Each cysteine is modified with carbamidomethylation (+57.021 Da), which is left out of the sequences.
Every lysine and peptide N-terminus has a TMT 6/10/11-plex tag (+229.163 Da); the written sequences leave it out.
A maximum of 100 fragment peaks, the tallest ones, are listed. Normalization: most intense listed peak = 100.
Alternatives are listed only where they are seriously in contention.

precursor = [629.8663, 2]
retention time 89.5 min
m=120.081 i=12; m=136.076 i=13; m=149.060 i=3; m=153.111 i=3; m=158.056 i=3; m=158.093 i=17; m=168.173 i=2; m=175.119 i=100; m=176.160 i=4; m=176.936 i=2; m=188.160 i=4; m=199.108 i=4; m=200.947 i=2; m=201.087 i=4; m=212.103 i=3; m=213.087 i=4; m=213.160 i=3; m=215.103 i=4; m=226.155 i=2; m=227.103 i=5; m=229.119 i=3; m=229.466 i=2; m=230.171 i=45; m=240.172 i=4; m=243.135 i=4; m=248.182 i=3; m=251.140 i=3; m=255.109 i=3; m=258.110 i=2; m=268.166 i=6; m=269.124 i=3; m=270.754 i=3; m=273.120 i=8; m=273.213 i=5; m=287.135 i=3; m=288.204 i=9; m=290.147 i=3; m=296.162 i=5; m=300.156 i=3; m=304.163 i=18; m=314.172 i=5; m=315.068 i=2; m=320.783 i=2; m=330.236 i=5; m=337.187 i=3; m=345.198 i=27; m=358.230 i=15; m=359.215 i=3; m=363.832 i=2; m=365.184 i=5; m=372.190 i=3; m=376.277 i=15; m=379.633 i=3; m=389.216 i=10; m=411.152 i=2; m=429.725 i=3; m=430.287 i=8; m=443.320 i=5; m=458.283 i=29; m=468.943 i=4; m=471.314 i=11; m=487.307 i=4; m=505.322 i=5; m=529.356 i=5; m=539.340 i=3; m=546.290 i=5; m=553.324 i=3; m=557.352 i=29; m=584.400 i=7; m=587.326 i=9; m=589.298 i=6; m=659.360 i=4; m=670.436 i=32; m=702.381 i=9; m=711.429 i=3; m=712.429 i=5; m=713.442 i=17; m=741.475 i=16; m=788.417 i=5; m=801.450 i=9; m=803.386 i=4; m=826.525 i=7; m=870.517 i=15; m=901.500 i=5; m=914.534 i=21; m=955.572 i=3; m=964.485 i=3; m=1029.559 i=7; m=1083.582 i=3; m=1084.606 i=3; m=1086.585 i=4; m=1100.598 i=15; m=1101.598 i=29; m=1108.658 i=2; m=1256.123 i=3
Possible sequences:
#1 DLVLAEVDR: 0.99
Molecular formula: C52[13C]4H96N13[15N]O18 | Matched intensity: 53% | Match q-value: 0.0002 | Neutral mass: 1257.718 Da | Stretches of unproven order: none
Explained peaks:
158.093	y1-NH3
175.119	y1
201.087	internal-AE
213.160	internal-LV
215.103	internal-VD
229.119	internal-EV
230.171	intact tag
273.120	y2-NH3
290.147	y2
296.162	internal-LAE-H2O
300.156	internal-AEV
314.172	internal-LAE
345.198	b1
372.190	y3-NH3
389.216	y3
430.287	a2
458.283	b2
529.356	a3
539.340	b3-H2O
557.352	b3
589.298	y5
670.436	b4
702.381	y6
741.475	b5
801.450	y7
870.517	b6
914.534	y8
1084.606	b8

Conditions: The sample was taken from Mus musculus. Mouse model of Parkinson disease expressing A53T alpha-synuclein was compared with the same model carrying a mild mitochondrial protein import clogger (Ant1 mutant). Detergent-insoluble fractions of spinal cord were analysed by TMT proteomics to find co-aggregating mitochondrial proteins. The peptides come from proteins digested with trypsin. The peptides were measured on Orbitrap Fusion Lumos.